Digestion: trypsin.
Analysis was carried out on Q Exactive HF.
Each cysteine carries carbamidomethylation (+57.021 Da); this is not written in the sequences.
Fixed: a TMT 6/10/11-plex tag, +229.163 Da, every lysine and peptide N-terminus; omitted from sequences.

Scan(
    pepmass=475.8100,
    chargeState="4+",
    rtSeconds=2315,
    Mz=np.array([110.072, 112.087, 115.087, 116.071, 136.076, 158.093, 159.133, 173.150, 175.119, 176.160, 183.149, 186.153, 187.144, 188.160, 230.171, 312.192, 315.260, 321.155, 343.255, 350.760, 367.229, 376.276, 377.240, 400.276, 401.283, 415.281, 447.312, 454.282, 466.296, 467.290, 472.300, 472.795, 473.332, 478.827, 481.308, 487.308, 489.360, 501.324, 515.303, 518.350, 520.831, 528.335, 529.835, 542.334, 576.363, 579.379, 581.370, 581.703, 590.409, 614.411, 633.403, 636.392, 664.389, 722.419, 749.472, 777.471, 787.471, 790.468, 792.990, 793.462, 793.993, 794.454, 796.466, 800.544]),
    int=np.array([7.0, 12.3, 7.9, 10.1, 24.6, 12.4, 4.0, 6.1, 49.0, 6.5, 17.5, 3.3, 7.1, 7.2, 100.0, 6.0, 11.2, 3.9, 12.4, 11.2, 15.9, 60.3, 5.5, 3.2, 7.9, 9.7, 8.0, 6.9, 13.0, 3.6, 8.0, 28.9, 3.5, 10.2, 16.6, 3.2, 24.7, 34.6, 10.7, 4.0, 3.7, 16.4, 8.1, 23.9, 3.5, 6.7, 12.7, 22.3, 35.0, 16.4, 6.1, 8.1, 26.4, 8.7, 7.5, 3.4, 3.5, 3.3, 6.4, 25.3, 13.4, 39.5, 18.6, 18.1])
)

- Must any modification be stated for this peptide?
  Nope.

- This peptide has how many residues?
  The peptide has 10 residues.

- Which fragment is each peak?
  376.276 = y1; 489.360 = y2; 590.409 = y3; 800.544 = y5; 478.827 = y6 2+; 343.255 = b1; 350.760 = b2 2+; 415.281 = b3 2+; 472.795 = b4 2+; 542.334 = b5-NH3 2+; 315.260 = a1; 312.192 = internal-PIT; 112.087 = immonium R-NH3; 230.171 = tag ion

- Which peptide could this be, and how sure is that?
  IKEDRPITIK
Reliability: 99%

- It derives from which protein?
  Vacuolar protein sorting-associated protein 28 homolog (Vps28, Q9D1C8), residues 110 to 119.

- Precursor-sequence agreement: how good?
  A theoretical m/z of 475.8104 puts the error at -0.9 ppm.

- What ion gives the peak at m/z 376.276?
  That's y1 at m/z 376.276, in other words the last residue (K), charge 1+.